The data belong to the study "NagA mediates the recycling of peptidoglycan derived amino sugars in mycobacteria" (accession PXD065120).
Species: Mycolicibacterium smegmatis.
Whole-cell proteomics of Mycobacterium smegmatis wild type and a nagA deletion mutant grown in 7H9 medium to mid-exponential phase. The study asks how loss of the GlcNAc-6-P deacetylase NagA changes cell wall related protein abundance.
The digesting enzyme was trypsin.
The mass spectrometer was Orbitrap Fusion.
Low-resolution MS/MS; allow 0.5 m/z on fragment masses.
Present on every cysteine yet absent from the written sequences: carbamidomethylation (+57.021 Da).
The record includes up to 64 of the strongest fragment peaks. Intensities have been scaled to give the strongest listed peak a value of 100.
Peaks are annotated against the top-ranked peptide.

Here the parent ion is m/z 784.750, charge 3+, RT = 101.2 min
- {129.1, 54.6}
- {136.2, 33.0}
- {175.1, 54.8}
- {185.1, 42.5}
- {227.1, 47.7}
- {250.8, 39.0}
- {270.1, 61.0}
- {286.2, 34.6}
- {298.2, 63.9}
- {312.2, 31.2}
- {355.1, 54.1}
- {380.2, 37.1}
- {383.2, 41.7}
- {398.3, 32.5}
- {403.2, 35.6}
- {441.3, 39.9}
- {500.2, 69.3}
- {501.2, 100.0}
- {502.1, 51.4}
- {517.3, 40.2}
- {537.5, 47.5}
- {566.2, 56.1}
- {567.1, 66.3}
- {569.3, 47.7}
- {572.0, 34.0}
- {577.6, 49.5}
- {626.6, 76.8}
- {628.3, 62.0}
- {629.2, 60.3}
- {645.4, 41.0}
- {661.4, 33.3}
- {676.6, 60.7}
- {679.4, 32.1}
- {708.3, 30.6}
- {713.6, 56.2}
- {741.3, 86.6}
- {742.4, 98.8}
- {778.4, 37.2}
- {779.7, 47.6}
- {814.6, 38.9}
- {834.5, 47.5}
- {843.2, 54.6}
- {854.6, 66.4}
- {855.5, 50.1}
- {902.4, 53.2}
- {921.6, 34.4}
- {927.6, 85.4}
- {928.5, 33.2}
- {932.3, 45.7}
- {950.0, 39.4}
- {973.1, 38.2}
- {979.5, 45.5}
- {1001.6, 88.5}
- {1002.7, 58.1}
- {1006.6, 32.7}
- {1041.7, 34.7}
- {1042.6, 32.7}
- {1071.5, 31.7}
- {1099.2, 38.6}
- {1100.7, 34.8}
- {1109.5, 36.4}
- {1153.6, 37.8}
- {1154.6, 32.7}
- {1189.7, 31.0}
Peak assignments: y1 (175.1), y4 (500.2), b5 (566.2), b10++ (577.6), y5 (628.3), b12++ (676.6), b6 (679.4), y12++ (713.6), y6 (741.3), y7 (854.6), y8 (1001.6), y8 M+1 (1002.7), y9 (1100.7), b10 (1153.6), b10 M+1 (1154.6)
Sequence: EGELHLFTPEVVFLLQHSTR [firm, 99%]
PTMs: none
Formula: C108H166N28O31
Calculated mass: 2351.2274 Da
Explained intensity: 27%
Source protein: Ferredoxin-dependent glutamate synthase 1 (MSMEG_3225, A0QXA1)
Residues: 813-832
Taxon: Mycolicibacterium smegmatis
Measured neutral mass: 2351.228 Da
Order not fixed by the main ion series: E1-H5, F7-T8, P9-E10, H17-T19